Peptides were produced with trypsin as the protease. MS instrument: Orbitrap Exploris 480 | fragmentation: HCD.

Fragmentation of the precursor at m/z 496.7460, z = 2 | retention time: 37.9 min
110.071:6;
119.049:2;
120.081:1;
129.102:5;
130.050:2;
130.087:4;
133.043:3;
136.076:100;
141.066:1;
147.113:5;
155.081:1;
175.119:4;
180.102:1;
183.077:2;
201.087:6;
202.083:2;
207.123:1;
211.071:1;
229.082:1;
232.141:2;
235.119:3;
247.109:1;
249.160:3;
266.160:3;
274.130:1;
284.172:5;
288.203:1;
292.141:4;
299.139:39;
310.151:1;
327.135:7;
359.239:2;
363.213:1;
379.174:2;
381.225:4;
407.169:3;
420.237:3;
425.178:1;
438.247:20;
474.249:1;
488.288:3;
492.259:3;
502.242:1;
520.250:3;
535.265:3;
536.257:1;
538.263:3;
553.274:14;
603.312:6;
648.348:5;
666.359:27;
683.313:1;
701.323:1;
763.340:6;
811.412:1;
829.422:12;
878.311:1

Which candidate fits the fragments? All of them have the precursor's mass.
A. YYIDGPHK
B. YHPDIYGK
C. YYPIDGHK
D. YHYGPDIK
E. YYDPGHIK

Candidate A. How many b and y ions does each candidate match? 8 for A, 2 for B, 5 for C, 2 for D and 4 for E.

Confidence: firm, 99%
Fragment assignments:
110.071  immonium H
129.102  y1-H2O
130.087  y1-NH3
136.076  immonium Y
147.113  y1
155.081  GP internal
207.123  PH-CO internal
235.119  PH internal
266.160  y2-H2O
284.172  y2
292.141  GPH internal
299.139  a2
327.135  b2
363.213  y3-H2O
381.225  y3
407.169  DGPH internal
420.237  y4-H2O
438.247  y4
535.265  y5-H2O
553.274  y5
648.348  y6-H2O
666.359  y6
811.412  y7-H2O
829.422  y7